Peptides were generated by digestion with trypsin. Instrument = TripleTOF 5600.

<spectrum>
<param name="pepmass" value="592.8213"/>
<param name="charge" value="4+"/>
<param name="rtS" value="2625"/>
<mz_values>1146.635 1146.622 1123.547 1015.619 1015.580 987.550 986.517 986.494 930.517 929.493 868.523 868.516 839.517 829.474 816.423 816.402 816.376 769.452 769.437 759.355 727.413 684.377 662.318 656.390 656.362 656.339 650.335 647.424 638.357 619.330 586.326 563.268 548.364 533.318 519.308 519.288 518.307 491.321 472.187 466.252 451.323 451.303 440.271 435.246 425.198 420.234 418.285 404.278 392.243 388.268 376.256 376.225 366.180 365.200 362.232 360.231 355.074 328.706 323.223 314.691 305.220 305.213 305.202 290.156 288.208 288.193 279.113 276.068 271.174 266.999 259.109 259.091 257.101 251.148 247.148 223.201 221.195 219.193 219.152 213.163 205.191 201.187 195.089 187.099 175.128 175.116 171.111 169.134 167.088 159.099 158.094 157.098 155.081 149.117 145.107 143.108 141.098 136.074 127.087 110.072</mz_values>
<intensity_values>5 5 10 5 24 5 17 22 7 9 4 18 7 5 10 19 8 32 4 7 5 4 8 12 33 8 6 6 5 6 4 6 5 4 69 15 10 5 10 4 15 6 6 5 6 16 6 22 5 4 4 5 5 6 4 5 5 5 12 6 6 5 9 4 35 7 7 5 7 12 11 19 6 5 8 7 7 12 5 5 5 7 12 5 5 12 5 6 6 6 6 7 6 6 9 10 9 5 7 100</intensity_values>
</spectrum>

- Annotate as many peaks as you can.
  * 110.07 = imm. H
* 127.09 = int. GP-CO
* 155.08 = int. GP
* 158.09 = y1-NH3
* 171.11 = int. GI
* 175.12 = y1
* 251.15 = int. HL
* 271.17 = y2-NH3
* 279.11 = int. FM
* 288.21 = y2
* 305.21 = tag ion
* 376.23 = b4-H2O(2+)
* 404.28 = b1
* 425.20 = int. MVHG
* 472.19 = int. PVC[Carbamidomethyl]D
* 491.32 = a2
* 519.31 = b2
* 563.27 = y4
* 638.36 = b3-H2O
* 656.36 = b3
* 662.32 = y5
* 769.45 = b4
* 816.40 = y7
* 868.52 = b5
* 929.49 = y8
* 986.52 = y9
* 1015.58 = b6
* 1123.55 = y10
* 1146.62 = b7

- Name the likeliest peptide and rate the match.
  [iTRAQ8plex]-VDHLVFMVHGIGPVC[Carbamidomethyl]DLR - confident